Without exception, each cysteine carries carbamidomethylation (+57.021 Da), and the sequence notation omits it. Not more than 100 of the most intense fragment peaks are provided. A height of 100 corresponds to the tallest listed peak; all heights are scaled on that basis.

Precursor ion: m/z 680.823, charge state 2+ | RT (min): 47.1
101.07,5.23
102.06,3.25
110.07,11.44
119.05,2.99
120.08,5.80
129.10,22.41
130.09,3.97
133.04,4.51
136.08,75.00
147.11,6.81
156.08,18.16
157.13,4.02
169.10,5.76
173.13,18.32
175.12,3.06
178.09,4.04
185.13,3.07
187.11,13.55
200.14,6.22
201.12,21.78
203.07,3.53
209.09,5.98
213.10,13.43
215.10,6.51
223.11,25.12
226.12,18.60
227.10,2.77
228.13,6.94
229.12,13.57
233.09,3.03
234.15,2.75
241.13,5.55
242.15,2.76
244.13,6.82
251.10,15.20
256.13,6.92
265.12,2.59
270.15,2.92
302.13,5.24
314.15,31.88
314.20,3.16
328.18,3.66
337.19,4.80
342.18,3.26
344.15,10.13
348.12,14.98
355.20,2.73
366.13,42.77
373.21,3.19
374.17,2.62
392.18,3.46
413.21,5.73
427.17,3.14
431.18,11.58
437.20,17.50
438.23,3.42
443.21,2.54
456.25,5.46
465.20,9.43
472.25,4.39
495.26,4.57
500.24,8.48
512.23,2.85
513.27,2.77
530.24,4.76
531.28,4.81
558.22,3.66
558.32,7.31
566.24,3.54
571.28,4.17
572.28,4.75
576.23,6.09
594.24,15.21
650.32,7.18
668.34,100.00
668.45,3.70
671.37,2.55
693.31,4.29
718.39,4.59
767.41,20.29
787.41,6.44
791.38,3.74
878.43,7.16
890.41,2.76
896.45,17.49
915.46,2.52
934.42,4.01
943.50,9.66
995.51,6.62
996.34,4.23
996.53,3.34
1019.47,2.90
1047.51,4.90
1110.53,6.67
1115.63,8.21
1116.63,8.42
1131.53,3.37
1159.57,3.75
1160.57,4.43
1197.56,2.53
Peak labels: 156.08 [y1 +H], 213.10 [y2 +G], 314.15 [y3 +T], 413.21 [y4 +V], 500.24 [y5 +S], 571.28 [y6 +A], 668.34 [y7 +P], 767.41 [y8 +V], 896.45 [y9 +E], 995.51 [y10 +V], 1110.53 [y11 +D], 1197.56 [y12 +S], 251.10 [b2 +YS], 366.13 [b3 +D], 465.20 [b4 +V], 594.24 [b5 +E], 693.31 [b6 +V], 1047.51 [b10], 650.32 [y7-H2O], 878.43 [y9-H2O], 233.09 [b2-H2O], 348.12 [b3-H2O], 576.23 [b5-H2O], 223.11 [a2], 437.20 [a4], 566.24 [a5], 169.10 [int(PA)], 173.13 [int(VT-CO)], 187.11 [int(SV)], 201.12 [int(VT)], 203.07 [int(SD)], 215.10 [int(DV)], 229.12 [int(VE)], 256.13 [int(PAS)], 302.13 [int(SDV)], 344.15 [int(DVE)], 355.20 [int(VPAS)], 431.18 [int(SDVE)], 443.21 [int(DVEV)], 456.25 [int(PASVT)], 513.27 [int(PASVTG)], 102.06 [imm E], 110.07 [imm H], 136.08 [imm Y]
Proposed peptide: YSDVEVPASVTGH [0.99]
Modifications: none; Chemical formula: C59H89N15O22; Intensity explained: 70%; Backbone bonds with an ion: 12 of 12; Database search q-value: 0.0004; Protein match: Alpha-adducin (Add1, Q9QYC0); Residues: 407-419; Species: Mus musculus; Peptide ends: one end was not made by the enzyme; Stretches of unproven order: none

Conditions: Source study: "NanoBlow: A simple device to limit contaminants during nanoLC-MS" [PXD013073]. The sample is from Mus musculus. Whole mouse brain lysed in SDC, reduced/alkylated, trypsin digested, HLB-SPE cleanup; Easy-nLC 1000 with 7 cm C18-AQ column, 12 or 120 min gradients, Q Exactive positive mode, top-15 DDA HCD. Experimental condition: material: brain tryptic digest; dose: 100 ng peptide injected. Proteins were proteolysed with trypsin. Instrument: Q Exactive (fragmentation by HCD).